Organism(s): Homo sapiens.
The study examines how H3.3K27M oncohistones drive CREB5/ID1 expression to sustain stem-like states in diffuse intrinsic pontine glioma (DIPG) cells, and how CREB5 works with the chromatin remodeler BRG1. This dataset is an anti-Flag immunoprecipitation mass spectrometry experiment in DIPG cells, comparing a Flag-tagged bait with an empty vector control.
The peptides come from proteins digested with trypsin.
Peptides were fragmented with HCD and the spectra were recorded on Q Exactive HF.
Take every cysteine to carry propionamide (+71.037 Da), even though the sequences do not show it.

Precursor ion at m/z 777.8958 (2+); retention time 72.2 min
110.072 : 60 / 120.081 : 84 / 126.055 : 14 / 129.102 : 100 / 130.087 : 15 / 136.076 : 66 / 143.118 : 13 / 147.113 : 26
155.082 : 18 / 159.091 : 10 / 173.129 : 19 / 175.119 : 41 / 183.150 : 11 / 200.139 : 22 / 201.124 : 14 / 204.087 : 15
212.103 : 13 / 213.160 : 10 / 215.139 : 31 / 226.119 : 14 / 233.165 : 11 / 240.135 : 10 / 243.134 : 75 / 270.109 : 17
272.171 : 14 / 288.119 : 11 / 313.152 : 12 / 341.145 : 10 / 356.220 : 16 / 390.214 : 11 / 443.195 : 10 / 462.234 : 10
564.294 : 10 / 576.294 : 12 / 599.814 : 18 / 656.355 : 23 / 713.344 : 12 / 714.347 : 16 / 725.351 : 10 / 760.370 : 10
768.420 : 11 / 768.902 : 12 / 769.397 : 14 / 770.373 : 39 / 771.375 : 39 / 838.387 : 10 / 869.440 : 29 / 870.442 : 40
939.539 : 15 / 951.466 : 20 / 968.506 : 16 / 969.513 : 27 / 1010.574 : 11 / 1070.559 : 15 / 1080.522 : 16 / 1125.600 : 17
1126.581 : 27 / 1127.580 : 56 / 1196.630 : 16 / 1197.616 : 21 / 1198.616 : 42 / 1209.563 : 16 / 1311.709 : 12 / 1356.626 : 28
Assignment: ESAAADAGFALFEKK, 90%
PTMs: none | Theoretical neutral mass: 1553.7726 Da | Bonds covered: 6 of 14 | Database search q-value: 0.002 | Source protein: RNA-binding protein 5 (RBM5, P52756) | Residues: 575-589 | Species: Homo sapiens | Precursor neutral mass: 1553.777 Da | Order taken from the database: E1-A3, G8-K14
Peak annotations:
* 129.10 = y1-H2O
* 120.08 = immonium F
* 147.11 = y1
* 270.11 = b3-H2O
* 1125.60 = y10
* 1196.63 = y11
* 939.54 = y8
* 130.09 = y1-NH3
* 769.40 = precursor-H2O(2+) isotope
* 768.90 = precursor-H2O(2+)
* 1010.57 = y9
* 288.12 = b3
* 341.15 = b4-H2O